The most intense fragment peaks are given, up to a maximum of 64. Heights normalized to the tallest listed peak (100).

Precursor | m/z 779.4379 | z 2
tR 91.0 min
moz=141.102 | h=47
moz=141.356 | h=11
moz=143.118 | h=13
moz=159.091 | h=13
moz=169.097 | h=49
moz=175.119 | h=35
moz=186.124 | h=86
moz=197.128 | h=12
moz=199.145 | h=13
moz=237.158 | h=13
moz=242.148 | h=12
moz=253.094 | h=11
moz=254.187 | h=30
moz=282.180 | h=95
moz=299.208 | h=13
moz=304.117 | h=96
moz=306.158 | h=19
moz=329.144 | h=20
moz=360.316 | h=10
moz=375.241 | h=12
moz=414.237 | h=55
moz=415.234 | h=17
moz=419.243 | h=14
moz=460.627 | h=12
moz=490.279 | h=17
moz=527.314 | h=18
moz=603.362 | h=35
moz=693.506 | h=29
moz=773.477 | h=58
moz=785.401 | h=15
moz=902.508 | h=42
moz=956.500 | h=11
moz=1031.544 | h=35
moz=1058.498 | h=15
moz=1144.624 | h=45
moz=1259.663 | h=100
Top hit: (cam)-LKDLEEGILALMR (65%) / LK(cam)DLEEGILALMR (5%)
Measured neutral mass: 1556.861 Da
Annotation, taking the likeliest candidate: 175.119 is y1, 306.158 is y2, 419.243 is y3, 490.279 is y4, 603.362 is y5, 773.477 is y7, 902.508 is y8, 1031.544 is y9, 1144.624 is y10, 1259.663 is y11, 299.208 is b2, 414.237 is b3, 527.314 is b4, 785.401 is b6, 282.180 is b2-NH3, 143.118 is a1

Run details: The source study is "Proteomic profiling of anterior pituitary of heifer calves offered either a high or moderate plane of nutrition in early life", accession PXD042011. The sample is from Bos taurus. Sample details: material: anterior pituitary; time: 21 weeks of age. The proteins underwent trypsin digestion. Precursors were fragmented using HCD; instrument: Q Exactive HF.